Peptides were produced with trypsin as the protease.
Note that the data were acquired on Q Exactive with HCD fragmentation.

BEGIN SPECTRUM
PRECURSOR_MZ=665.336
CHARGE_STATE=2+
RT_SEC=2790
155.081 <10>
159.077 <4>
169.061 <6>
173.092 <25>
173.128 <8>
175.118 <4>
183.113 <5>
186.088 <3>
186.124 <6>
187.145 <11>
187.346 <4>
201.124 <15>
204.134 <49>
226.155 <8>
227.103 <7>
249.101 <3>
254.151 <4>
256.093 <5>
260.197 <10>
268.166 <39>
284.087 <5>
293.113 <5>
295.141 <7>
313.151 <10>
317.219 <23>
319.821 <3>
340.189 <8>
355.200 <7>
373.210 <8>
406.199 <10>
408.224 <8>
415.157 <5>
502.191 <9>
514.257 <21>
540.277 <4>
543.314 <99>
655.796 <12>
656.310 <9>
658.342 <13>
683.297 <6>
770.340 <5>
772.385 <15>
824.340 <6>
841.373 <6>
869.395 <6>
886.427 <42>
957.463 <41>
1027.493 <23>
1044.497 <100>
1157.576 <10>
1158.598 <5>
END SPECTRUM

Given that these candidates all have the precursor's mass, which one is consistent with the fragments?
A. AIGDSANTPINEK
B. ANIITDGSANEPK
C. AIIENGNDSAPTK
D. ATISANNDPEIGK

D, i.e. ATISANNDPEIGK. Tally of matched b and y ions: 1 for A, 4 for B, 0 for C and 11 for D.

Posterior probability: 0.99
Fragment ions: 155.081 -> b(2)-H2O | 159.077 -> SA internal | 173.092 -> b(2) | 173.128 -> IS-CO internal | 183.113 -> IS-H2O internal | 186.088 -> AN internal | 186.124 -> y(2)-H2O | 201.124 -> IS internal | 204.134 -> y(2) | 227.103 -> PE internal | 268.166 -> b(3)-H2O | 317.219 -> y(3) | 340.189 -> PEI internal | 355.200 -> b(4)-H2O | 373.210 -> b(4) | 415.157 -> ANND internal | 540.277 -> b(6)-H2O | 543.314 -> y(5) | 658.342 -> y(6) | 770.340 -> b(8)-NH3 | 772.385 -> y(7) | 869.395 -> y(8)-NH3 | 886.427 -> y(8) | 957.463 -> y(9) | 1044.497 -> y(10) | 1157.576 -> y(11)